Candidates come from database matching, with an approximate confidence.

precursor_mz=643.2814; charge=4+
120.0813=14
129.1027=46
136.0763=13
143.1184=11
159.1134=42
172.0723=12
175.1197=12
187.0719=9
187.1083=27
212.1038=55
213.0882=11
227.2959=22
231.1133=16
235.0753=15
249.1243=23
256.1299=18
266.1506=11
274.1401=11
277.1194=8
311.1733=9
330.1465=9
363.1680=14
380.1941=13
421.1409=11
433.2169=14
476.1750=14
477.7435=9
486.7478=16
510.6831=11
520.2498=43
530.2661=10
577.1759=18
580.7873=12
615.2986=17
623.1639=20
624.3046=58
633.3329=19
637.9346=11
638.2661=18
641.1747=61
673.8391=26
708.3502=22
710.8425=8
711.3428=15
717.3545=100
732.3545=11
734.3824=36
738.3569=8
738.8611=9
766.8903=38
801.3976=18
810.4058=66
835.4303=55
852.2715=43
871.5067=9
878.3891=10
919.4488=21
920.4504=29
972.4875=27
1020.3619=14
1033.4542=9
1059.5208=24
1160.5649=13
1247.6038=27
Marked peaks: 159.1134 (VS-CO internal), 172.0723 (GGG internal), 175.1197 (y1), 187.0719 (GE internal), 187.1083 (VS internal), 212.1038 (PN internal), 235.0753 (b2), 256.1299 (SVS-H2O internal), 274.1401 (SVS internal), 311.1733 (PNV internal), 421.1409 (b4), 433.2169 (y5), 477.7435 (y10-H2O²⁺), 486.7478 (y10²⁺), 520.2498 (y6), 530.2661 (y11²⁺), 577.1759 (b6-CH4SO), 580.7873 (y12²⁺), 615.2986 (y13-H2O²⁺), 623.1639 (b6-H2O), 624.3046 (y13²⁺), 633.3329 (y7), 641.1747 (b6), 673.8391 (y14²⁺), 708.3502 (y15-H2O²⁺), 717.3545 (y15²⁺), 734.3824 (y8), 766.8903 (y16²⁺), 801.3976 (y17-H2O²⁺), 810.4058 (y17²⁺), 835.4303 (y9), 852.2715 (b8), 972.4875 (y10), 1020.3619 (b10-H2O), 1059.5208 (y11), 1160.5649 (y12), 1247.6038 (y13)
Suggested sequence: M[+15.9949]SGEC[+45.9877]APNVSVSVSTSHTTISGGGSR
Probability correct: 0.90
Formula: C100H168N32O41S3; Theoretical neutral mass: 2569.1207 Da; Precursor mass error: -9.4 ppm; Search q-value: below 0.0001; From protein: Keratin, type II cytoskeletal 1 (KRT1, P04264); Organism: Homo sapiens; Precursor neutral mass: 2569.096 Da; Order not fixed by the main ion series: M1-S2, G3-E4, C5-A6, P7-N8, G22-S25

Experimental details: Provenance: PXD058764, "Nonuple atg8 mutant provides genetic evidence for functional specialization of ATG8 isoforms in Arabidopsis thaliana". Organism(s): Arabidopsis thaliana. Sample conditions: strain: Col-0; material: seedlings, 7-day-old; extract: streptavidin pull-down of biotinylated proteins, on-bead trypsin digest. The protease used was trypsin. Instrument and fragmentation method: Orbitrap Exploris 480, HCD.